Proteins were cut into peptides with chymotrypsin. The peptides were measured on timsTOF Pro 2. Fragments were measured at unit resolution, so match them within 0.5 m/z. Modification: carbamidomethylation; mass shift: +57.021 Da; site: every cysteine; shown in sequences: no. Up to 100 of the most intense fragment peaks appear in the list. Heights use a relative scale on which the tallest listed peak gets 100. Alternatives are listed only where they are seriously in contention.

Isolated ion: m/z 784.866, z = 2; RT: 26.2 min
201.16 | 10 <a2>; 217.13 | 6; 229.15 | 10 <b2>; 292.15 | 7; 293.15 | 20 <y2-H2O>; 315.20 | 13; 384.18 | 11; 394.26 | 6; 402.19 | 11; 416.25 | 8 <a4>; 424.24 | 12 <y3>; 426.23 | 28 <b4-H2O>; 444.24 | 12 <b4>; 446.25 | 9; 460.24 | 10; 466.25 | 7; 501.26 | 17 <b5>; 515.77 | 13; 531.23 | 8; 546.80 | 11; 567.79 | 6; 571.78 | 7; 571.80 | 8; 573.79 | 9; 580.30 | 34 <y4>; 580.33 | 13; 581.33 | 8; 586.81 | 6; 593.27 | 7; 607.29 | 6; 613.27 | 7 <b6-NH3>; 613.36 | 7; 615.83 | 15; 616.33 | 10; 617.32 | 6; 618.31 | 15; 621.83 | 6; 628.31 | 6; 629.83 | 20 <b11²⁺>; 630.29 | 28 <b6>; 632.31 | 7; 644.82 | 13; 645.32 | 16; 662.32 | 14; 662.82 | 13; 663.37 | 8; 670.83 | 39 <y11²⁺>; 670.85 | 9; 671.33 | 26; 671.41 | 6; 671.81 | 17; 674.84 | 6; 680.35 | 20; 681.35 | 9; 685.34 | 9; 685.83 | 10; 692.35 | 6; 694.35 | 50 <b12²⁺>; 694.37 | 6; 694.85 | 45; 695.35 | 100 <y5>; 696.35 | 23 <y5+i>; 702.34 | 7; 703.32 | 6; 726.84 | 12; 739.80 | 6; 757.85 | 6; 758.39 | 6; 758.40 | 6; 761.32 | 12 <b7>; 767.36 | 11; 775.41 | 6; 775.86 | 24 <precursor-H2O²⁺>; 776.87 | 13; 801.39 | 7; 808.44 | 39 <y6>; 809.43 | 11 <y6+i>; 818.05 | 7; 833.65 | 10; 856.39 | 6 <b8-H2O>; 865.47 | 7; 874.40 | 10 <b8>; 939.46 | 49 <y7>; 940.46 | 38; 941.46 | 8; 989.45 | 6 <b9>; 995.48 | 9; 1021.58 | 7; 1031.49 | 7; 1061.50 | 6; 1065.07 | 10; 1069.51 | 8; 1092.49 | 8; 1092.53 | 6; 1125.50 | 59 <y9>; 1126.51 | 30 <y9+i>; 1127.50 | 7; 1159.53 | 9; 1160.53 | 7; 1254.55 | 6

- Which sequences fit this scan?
  VESQGEMIDRIEY (prob. 0.99)

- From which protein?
  Syntaxin-1A (STX1A, Q16623), residues 223 to 235; it is shared, with other genes numbering 1.